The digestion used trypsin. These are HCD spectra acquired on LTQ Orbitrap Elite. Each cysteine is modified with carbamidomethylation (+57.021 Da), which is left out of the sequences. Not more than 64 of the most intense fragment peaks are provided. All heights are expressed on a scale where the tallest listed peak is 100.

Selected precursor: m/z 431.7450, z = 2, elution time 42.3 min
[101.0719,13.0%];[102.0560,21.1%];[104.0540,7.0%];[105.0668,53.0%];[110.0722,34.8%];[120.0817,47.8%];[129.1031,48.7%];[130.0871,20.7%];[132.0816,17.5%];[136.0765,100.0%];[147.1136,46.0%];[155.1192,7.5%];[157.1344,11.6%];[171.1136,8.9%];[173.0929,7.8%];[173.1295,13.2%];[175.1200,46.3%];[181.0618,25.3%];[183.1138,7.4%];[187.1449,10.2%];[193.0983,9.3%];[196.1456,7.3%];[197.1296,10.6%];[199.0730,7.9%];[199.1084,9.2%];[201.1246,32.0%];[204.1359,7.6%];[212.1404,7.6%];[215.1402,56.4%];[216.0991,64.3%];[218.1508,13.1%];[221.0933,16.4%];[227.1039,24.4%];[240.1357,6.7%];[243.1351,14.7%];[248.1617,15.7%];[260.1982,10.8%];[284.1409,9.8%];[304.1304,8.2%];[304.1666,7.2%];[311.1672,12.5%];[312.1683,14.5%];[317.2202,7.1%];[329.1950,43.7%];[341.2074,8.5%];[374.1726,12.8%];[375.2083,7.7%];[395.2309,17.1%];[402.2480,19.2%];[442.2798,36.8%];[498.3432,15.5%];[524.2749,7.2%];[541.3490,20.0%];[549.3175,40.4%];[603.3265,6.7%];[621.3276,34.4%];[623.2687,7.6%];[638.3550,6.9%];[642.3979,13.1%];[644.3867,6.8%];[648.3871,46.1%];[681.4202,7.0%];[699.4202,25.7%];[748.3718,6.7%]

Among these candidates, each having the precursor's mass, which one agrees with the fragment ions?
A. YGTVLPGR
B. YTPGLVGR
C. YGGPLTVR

Answer: A

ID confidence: secure
Interpreted peaks: 136.0765 imm. Y; 175.1200 y1; 193.0983 a2; 221.0933 b2; 304.1304 b3-H2O; 312.1683 y3-NH3; 329.1950 y3; 341.2074 y7-H2O^2+; 442.2798 y4; 541.3490 y5; 642.3979 y6; 699.4202 y7